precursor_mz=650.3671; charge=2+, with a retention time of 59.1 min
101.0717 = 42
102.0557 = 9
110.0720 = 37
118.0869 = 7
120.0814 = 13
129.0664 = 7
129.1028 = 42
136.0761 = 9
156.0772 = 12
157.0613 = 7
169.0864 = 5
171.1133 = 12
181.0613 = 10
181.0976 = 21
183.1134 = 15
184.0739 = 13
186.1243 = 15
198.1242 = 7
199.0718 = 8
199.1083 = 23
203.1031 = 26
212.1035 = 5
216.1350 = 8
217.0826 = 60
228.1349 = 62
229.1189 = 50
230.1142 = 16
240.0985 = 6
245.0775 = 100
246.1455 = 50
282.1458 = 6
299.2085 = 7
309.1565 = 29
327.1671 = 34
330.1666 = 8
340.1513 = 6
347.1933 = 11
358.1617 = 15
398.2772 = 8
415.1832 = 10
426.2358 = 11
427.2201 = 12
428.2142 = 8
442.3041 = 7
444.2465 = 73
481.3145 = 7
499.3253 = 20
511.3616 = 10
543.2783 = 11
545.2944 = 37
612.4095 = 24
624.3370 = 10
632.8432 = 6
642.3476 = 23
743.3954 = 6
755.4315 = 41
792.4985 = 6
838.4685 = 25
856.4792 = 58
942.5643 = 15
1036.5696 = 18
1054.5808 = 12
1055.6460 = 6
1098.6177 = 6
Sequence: DELGKVLTPTQV
Confidence: 0.99
Calculated mass: 1298.7082 Da
Explained intensity: 75%
Backbone bonds with an ion: 10 of 11
Species: Mus musculus
Precursor neutral mass: 1298.720 Da
Order not fixed by the main ion series: D1-E2
Peak labels:
  101.07 Q immonium
  102.06 E immonium
  118.09 y1
  171.11 int. LG
  181.10 int. TP-H2O
  186.12 int. GK
  199.11 int. TP
  212.10 int. TQ-H2O
  217.08 a2
  228.13 y2-H2O
  229.12 y2-NH3
  230.11 int. TQ
  245.08 b2
  246.15 y2
  299.21 int. LGK
  309.16 int. PTQ-H2O
  327.17 int. PTQ
  330.17 a3
  340.15 b3-H2O
  347.19 y3
  358.16 b3
  398.28 int. LGKV
  415.18 b4
  426.24 y4-H2O
  427.22 y4-NH3
  428.21 int. TPTQ
  442.30 int. KVLT
  444.25 y4
  543.28 b5
  545.29 y5
  624.34 b6-H2O
  642.35 b6
  755.43 b7
  838.47 b8-H2O
  856.48 b8
  942.56 y9
  1036.57 b10-H2O
  1054.58 b10
  1055.65 y10

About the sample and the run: Organism of origin: Mus musculus. The samples were not digested with a protease. Dissociation method: HCD.